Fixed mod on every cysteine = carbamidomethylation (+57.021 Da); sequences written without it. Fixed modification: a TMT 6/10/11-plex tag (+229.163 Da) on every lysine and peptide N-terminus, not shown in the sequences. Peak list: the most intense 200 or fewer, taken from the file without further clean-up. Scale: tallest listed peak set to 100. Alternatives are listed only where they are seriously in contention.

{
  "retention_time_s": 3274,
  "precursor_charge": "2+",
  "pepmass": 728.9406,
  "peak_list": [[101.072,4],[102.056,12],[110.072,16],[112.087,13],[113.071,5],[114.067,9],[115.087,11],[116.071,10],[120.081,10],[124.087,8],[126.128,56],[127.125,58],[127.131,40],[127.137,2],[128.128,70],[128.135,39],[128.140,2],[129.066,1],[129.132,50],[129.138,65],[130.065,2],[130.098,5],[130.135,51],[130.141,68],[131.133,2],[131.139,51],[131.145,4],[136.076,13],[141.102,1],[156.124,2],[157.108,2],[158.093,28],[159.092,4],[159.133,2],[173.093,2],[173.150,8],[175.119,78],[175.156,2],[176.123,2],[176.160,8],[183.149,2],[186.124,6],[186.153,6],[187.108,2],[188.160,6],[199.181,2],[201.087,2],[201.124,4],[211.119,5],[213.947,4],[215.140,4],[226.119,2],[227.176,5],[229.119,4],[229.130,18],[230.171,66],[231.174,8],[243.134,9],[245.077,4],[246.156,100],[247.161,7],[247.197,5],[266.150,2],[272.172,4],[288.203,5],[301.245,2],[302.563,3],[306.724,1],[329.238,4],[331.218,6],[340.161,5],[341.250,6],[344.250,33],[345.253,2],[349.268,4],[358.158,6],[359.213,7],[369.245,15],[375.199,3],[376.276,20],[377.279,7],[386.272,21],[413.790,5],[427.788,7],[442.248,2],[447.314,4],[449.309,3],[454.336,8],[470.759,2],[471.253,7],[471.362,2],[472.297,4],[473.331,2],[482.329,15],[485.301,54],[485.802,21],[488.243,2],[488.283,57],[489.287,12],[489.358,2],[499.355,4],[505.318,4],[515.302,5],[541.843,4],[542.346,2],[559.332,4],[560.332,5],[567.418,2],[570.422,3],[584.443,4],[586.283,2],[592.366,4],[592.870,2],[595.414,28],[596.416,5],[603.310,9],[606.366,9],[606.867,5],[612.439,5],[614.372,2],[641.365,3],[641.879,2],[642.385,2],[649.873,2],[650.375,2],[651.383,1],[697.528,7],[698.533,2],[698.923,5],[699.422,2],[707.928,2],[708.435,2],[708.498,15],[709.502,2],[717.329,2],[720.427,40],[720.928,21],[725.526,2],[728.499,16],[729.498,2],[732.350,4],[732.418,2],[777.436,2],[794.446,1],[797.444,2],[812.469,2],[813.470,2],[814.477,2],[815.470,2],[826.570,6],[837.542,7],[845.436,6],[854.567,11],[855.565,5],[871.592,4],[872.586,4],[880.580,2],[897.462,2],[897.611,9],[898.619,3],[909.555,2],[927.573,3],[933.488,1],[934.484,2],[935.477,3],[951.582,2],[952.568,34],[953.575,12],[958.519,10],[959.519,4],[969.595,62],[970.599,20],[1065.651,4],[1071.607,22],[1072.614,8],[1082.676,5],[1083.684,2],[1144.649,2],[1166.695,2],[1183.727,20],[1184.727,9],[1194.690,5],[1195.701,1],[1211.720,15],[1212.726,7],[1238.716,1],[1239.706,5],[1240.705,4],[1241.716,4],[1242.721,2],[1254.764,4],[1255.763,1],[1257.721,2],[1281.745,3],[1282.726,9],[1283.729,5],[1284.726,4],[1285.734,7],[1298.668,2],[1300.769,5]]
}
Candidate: RLLIEDLEAR
P(correct): 99%
Not ruled out: none close
Theoretical neutral mass: 1455.8612 Da; Precursor mass error: +3.7 ppm; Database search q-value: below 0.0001; Taxon: Mus musculus; Measured neutral mass: 1455.867 Da; Residues whose order the peaks leave open: none
Matched peaks:
  102.056 imm. E
  112.087 imm. R-NH3
  126.128 reporter ion
  127.125 reporter ion
  127.131 reporter ion
  127.137 reporter ion
  128.128 reporter ion
  128.135 reporter ion
  128.140 reporter ion
  129.132 reporter ion
  129.138 reporter ion
  130.135 reporter ion
  130.141 reporter ion
  131.133 reporter ion
  131.139 reporter ion
  131.145 reporter ion
  157.108 y1-H2O
  158.093 y1-NH3
  173.093 EA-CO internal
  175.119 y1
  176.123 y1 M+1
  199.181 LL-CO internal
  201.087 EA internal
  201.124 DL-CO internal
  215.140 IE-CO internal
  227.176 LL internal
  229.119 DL internal
  229.130 y2-NH3
  230.171 intact tag
  231.174 intact tag M+1
  243.134 IE internal
  245.077 ED internal
  246.156 y2
  247.161 y2 M+1
  358.158 IED internal
  375.199 y3
  386.272 b1
  427.788 b5++
  470.759 y8-H2O++
  471.253 y4-NH3
  471.362 a2
  482.329 b2-NH3
  485.301 b6++
  485.802 b6++ M+1
  488.283 y4
  489.287 y4 M+1
  499.355 b2
  541.843 b7++
  542.346 b7++ M+1
  584.443 a3
  586.283 y5-NH3
  595.414 b3-NH3
  596.416 b3-NH3 M+1
  603.310 y5
  606.366 b8++
  606.867 b8++ M+1
  612.439 b3
  641.879 b9++
  642.385 b9++ M+1
  697.528 a4
  698.533 a4 M+1
  708.498 b4-NH3
  709.502 b4-NH3 M+1
  720.427 parent-NH3++
  720.928 parent-NH3++ M+1
  725.526 b4
  732.350 y6
  826.570 a5
  837.542 b5-NH3
  845.436 y7
  854.567 b5
  855.565 b5 M+1
  951.582 b6-H2O
  952.568 b6-NH3
  953.575 b6-NH3 M+1
  958.519 y8
  959.519 y8 M+1
  969.595 b6
  970.599 b6 M+1
  1065.651 b7-NH3
  1071.607 y9
  1072.614 y9 M+1
  1082.676 b7
  1083.684 b7 M+1
  1183.727 a8
  1184.727 a8 M+1
  1194.690 b8-NH3
  1195.701 b8-NH3 M+1
  1211.720 b8
  1212.726 b8 M+1

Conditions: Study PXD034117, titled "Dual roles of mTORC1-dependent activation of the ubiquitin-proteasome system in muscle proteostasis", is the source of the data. Sample source (organism): Mus musculus. Experimental condition: material: skeletal muscle. The peptides come from proteins digested with trypsin. Instrument | Q Exactive HF.